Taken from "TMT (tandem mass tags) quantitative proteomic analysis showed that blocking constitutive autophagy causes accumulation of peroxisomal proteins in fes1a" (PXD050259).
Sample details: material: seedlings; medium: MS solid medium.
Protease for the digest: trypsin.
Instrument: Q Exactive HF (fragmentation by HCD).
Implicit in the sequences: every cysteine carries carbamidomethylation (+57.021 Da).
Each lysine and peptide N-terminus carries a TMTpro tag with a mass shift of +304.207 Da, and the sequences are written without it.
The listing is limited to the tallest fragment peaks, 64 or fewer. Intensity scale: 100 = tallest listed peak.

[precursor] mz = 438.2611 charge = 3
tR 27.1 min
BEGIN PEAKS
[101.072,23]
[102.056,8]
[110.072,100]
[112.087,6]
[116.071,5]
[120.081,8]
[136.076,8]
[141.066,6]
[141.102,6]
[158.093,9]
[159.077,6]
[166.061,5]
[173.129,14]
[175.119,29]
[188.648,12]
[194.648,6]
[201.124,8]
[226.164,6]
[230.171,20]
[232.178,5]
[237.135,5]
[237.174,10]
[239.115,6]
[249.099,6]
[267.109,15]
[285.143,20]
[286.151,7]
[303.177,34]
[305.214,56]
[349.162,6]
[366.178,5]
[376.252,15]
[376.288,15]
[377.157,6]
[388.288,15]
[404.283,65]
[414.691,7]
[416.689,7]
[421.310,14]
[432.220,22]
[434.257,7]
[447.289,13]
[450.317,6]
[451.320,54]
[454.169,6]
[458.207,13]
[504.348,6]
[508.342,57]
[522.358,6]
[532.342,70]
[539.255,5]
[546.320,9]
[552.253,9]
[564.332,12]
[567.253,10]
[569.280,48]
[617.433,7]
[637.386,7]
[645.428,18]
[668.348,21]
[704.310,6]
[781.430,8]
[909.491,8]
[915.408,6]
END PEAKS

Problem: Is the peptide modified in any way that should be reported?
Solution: No, nothing to report.

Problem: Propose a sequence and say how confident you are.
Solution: VQLVHEQR
Chance of being right: 99%

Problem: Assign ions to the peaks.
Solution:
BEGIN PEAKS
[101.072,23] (Q immonium)
[102.056,8] (E immonium)
[110.072,100] (H immonium)
[112.087,6] (R-NH3 immonium)
[116.071,5] (?)
[120.081,8] (?)
[136.076,8] (?)
[141.066,6] (?)
[141.102,6] (?)
[158.093,9] (y1-NH3)
[159.077,6] (?)
[166.061,5] (?)
[173.129,14] (?)
[175.119,29] (y1)
[188.648,12] (?)
[194.648,6] (?)
[201.124,8] (?)
[226.164,6] (?)
[230.171,20] (?)
[232.178,5] (?)
[237.135,5] (int(VH))
[237.174,10] (?)
[239.115,6] (int(HE-CO))
[249.099,6] (int(HE-H2O))
[267.109,15] (int(HE))
[285.143,20] (y4++)
[286.151,7] (y2-NH3)
[303.177,34] (y2)
[305.214,56] (cleaved tag)
[349.162,6] (?)
[366.178,5] (int(VHE))
[376.252,15] (?)
[376.288,15] (a1)
[377.157,6] (?)
[388.288,15] (?)
[404.283,65] (b1)
[414.691,7] (?)
[416.689,7] (?)
[421.310,14] (?)
[432.220,22] (y3)
[434.257,7] (?)
[447.289,13] (?)
[450.317,6] (?)
[451.320,54] (?)
[454.169,6] (?)
[458.207,13] (?)
[504.348,6] (a2)
[508.342,57] (?)
[522.358,6] (?)
[532.342,70] (b2)
[539.255,5] (?)
[546.320,9] (?)
[552.253,9] (y4-NH3)
[564.332,12] (?)
[567.253,10] (?)
[569.280,48] (y4)
[617.433,7] (a3)
[637.386,7] (?)
[645.428,18] (b3)
[668.348,21] (y5)
[704.310,6] (?)
[781.430,8] (y6)
[909.491,8] (y7)
[915.408,6] (?)
END PEAKS